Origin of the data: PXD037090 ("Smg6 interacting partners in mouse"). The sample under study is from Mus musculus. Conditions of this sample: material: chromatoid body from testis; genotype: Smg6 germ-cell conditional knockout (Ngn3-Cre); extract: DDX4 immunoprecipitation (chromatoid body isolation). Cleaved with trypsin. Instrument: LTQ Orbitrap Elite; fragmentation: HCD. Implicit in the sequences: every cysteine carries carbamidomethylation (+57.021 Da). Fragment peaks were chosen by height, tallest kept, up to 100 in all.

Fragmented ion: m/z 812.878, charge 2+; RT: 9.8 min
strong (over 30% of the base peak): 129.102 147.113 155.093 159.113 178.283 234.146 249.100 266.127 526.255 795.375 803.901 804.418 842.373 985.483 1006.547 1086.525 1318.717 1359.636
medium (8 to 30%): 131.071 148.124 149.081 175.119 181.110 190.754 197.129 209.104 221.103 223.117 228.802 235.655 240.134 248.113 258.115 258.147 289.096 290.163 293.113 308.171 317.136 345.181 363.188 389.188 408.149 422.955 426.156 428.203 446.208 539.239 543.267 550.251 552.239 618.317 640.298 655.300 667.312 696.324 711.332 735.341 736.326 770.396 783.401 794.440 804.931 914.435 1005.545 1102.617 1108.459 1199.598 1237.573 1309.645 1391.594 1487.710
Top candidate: HQCITAMKEYESK, probability 99%
PTMs: only the fixed ones; Backbone bonds with an ion: 12 of 12; Protein match: Nuclear pore complex protein Nup98-Nup96 (Nup98, Q6PFD9); Residues: 186-198; Measured neutral mass: 1623.741 Da
Fragment ions: 129.10 y1-H2O; 147.11 y1; 234.15 y2; 240.13 int(KE-H2O); 248.11 b2-H2O; 249.10 b2-NH3; 258.15 int(KE); 266.13 b2; 293.11 int(EY); 345.18 y3-H2O; 363.19 y3; 389.19 int(MKE); 408.15 b3-H2O; 426.16 b3; 446.21 int(CITA); 526.26 y4; 539.24 b4; 550.25 b9²⁺; 640.30 b5; 655.30 y5; 696.32 b11²⁺; 711.33 b6; 735.34 y12-H2O²⁺; 783.40 y6; 842.37 b7; 914.44 y7; 985.48 y8; 1086.53 y9; 1199.60 y10; 1359.64 y11; 1391.59 b11; 1487.71 y12